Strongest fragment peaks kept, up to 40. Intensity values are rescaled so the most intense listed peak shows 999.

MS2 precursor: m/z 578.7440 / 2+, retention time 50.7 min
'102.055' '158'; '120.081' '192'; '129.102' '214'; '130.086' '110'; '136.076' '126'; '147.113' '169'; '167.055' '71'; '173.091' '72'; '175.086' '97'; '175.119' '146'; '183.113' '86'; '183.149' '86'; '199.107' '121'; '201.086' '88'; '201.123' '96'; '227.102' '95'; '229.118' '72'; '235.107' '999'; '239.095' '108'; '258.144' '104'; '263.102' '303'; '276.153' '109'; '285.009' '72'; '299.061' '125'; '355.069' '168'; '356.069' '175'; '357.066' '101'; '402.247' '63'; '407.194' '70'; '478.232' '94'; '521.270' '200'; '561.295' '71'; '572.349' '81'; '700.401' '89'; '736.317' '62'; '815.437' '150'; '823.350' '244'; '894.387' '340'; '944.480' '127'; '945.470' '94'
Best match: DFASEEAMEK
Assignment confidence: 0.99
Elemental formula: C48H73N11O20S
Calculated monoisotopic mass: 1155.4754 Da
Share of listed intensity explained: 56%
Taxon: Homo sapiens
Neutral mass: 1155.473 Da
Order not fixed by the main ion series: D1-F2
Explained peaks: a2 (235.11), y8 (894.39), b2 (263.10), y7 (823.35), y1-H2O (129.10), F immonium (120.08), y1 (147.11), E immonium (102.06), y1-NH3 (130.09), y2 (276.15), y2-H2O (258.14), y4 (478.23), internal EA (201.09), internal EA-CO (173.09), y3 (407.19), y6 (736.32)

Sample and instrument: Sample organism: Homo sapiens. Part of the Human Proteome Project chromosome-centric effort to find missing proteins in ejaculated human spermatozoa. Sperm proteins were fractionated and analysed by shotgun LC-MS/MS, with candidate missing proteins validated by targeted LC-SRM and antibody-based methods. Experimental condition: material: ejaculated spermatozoa. Proteins were digested with trypsin. Fragmented by HCD.